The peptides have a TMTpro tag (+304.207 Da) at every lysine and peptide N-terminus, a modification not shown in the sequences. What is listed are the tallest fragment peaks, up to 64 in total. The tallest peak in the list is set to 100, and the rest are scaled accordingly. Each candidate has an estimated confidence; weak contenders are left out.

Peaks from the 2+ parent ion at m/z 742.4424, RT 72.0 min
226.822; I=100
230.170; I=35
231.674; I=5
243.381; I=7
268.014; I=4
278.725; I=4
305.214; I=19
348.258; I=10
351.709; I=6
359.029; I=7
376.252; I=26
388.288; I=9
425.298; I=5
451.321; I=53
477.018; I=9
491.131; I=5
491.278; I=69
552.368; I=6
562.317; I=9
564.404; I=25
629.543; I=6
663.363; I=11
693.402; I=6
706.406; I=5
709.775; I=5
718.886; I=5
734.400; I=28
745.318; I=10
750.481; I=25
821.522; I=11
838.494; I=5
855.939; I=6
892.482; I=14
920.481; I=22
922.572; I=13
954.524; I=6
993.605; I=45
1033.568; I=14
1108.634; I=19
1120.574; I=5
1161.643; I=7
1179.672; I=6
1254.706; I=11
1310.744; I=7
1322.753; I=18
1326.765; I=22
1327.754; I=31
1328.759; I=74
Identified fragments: 451.321: y1 +K; 564.404: y2 +L; 750.481: y3 +W; 821.522: y4 +A; 922.572: y5 +T; 993.605: y6 +A; 1108.634: y7 +N(deam); 376.252: b1 +A; 491.278: b2 +N(deam); 562.317: b3 +A; 663.363: b4 +T; 734.400: b5 +A; 920.481: b6 +W; 1033.568: b7 +L; 348.258: a1; 706.406: a5; 892.482: a6; 305.214: whole tag
Peptide candidates:
#1 AN(deam)ATAWLK (high, 99%)
Modifications: deamidation on N2 | Elemental formula: C56[13C]14H112N12[15N]4O18 | Monoisotopic mass: 1482.8692 Da | Share of listed intensity explained: 49% | Bonds covered: 7 of 7 | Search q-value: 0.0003 | Neutral mass: 1482.870 Da | Stretches of unproven order: none

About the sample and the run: Protease used: trypsin. The mass spectrometer used for acquisition was Orbitrap Fusion Lumos.